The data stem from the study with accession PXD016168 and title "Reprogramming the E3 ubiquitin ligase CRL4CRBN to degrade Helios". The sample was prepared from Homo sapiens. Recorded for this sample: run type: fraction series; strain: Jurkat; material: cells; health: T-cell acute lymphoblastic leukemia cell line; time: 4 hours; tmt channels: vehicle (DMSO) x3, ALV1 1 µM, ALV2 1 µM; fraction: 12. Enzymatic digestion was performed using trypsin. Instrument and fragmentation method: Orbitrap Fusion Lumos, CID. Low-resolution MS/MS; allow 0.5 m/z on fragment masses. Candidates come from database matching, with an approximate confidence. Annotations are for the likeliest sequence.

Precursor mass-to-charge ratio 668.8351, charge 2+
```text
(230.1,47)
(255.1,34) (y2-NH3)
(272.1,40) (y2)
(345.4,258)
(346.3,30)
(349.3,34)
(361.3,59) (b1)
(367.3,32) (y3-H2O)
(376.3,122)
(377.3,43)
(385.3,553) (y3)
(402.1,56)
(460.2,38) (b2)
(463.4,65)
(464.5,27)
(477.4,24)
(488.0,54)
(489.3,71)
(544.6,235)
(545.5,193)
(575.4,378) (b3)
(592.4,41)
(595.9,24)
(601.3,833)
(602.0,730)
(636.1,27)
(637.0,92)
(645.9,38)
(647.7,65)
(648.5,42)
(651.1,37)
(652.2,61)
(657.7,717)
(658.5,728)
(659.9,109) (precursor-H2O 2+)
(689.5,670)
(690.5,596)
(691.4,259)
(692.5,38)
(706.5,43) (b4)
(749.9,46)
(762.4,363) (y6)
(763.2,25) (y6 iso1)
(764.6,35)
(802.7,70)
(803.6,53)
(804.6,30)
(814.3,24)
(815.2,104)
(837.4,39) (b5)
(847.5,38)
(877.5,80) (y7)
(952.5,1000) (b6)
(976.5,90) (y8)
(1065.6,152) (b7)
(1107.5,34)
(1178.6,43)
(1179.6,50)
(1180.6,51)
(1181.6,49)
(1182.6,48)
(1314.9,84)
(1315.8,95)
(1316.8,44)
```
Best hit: (tmt)-MVDMMDLPR
Estimated probability: 99%
Modifications: a TMT 6/10/11-plex tag on the N-terminus | Elemental formula: C53[13C]4H98N13[15N]O16S3 | Calculated monoisotopic mass: 1335.6552 Da | Explained intensity: 30% | Bond coverage: 7 of 8 | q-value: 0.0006 | Species: Homo sapiens | Observed mass: 1335.656 Da